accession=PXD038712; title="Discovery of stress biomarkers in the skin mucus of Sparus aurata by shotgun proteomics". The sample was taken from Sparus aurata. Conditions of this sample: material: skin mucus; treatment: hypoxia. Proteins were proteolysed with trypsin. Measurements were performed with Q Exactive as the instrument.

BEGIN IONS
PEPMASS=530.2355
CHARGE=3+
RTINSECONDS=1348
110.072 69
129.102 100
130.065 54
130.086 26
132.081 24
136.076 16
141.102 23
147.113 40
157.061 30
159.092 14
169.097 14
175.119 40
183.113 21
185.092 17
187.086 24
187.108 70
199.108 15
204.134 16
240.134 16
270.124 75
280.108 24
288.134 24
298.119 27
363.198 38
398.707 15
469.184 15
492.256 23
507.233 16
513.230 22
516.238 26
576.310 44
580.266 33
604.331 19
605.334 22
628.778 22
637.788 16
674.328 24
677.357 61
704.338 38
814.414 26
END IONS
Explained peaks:
110.072	Imm-H
159.092	Imm-W
175.119	y1
288.134	a2
298.119	b2-H2O
363.198	y3
398.707	y7-H2O++
469.184	b4-H2O
507.233	y9-H2O++
516.238	y9++
576.310	y5
580.266	y11++
628.778	y12-NH3++
677.357	y6
814.414	y7
Leading candidate: EWNGAGC[Carbamidomethyl]HTNVSTR, probability 0.99
Modifications: carbamidomethylation on C7; Formula: C64H97N23O23S; Calculated monoisotopic mass: 1587.6848 Da; Intensity explained: 38%; Bond coverage: 7 of 13; From protein: Glutamine synthetase (LOC115592361, A0A671YVC0); Species: Sparus aurata; Measured neutral mass: 1587.685 Da